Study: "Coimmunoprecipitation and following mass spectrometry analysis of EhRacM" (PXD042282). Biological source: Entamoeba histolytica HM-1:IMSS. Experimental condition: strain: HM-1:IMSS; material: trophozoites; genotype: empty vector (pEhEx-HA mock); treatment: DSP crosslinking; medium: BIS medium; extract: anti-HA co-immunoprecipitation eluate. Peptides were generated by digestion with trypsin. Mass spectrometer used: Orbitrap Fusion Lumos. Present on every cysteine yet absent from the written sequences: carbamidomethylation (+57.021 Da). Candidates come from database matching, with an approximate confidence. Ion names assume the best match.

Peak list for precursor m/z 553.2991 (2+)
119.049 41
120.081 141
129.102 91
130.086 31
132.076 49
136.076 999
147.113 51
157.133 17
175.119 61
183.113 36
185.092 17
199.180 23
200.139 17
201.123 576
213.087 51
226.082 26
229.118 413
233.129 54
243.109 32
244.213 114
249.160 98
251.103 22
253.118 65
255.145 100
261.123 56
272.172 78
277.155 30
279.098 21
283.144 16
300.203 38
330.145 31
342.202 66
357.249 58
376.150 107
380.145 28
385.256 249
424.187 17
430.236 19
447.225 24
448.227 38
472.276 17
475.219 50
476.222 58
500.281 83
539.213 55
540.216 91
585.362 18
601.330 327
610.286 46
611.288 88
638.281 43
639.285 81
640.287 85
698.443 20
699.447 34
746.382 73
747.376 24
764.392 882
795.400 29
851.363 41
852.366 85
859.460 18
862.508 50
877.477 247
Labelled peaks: 136.076: immonium Y | 175.119: y1 | 201.123: a2 | 229.118: b2 | 249.160: int(IY-CO) | 255.145: y2-NH3 | 272.172: y2 | 277.155: int(IY) | 342.202: b3 | 380.145: int(YTD) | 385.256: y3 | 430.236: y7-H2O++ | 500.281: y4 | 601.330: y5 | 746.382: y6-H2O | 764.392: y6 | 859.460: y7-H2O | 877.477: y7
Candidates:
1. DLIYTDLPR 99%
Elemental formula: C50H80N12O16; Mass error: +1.9 ppm; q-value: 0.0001; Precursor neutral mass: 1104.584 Da; Stretches of unproven order: D1-L2